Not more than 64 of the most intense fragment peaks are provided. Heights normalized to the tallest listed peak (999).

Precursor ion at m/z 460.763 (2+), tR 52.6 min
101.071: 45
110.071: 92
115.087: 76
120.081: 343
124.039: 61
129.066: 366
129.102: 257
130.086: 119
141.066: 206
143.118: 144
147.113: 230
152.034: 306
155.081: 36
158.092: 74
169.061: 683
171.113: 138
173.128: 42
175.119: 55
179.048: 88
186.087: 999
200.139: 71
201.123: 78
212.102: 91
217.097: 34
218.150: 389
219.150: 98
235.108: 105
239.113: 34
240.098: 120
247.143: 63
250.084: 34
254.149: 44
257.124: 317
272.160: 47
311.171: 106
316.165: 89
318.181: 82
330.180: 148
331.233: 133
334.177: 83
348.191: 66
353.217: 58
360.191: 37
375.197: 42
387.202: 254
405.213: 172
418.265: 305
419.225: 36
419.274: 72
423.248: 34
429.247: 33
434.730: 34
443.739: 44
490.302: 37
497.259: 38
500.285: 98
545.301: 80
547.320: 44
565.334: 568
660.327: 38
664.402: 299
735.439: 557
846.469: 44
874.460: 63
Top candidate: GQAVFSIAK
Confidence in the match: 0.99
Next best: none found
Molecular formula: C42H69N11O12; Monoisotopic mass: 919.5127 Da; Species: Chlorella vulgaris; Precursor neutral mass: 919.511 Da
Peak annotations: 147.11 y1, 218.15 y2, 331.23 y3, 418.27 y4, 565.33 y5, 664.40 y6, 735.44 y7, 186.09 b2, 257.12 b3, 129.10 y1-H2O, 130.09 y1-NH3, 200.14 y2-H2O, 201.12 y2-NH3, 547.32 y5-H2O, 846.47 y8-NH3, 423.25 y8-H2O++, 169.06 b2-NH3, 239.11 b3-H2O, 240.10 b3-NH3, 158.09 a2, 143.12 internal AV-CO, 171.11 internal AV, 217.10 internal FS-H2O, 219.15 internal VF-CO, 235.11 internal FS, 247.14 internal VF, 254.15 internal SIA-H2O, 272.16 internal SIA, 316.17 internal VFS-H2O, 318.18 internal AVF, 330.18 internal FSI-H2O, 334.18 internal VFS, 348.19 internal FSI, 405.21 internal AVFS, 419.23 internal FSIA, 101.07 Imm-Q, 120.08 Imm-F

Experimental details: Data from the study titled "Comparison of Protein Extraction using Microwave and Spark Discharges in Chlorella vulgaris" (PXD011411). The biological material was derived from Chlorella vulgaris. The sample: material: whole cells; treatment: spark discharge; extract: pellet; time: directly processed. The proteins underwent trypsin digestion. Mass spectrometer Q Exactive, fragmentation HCD.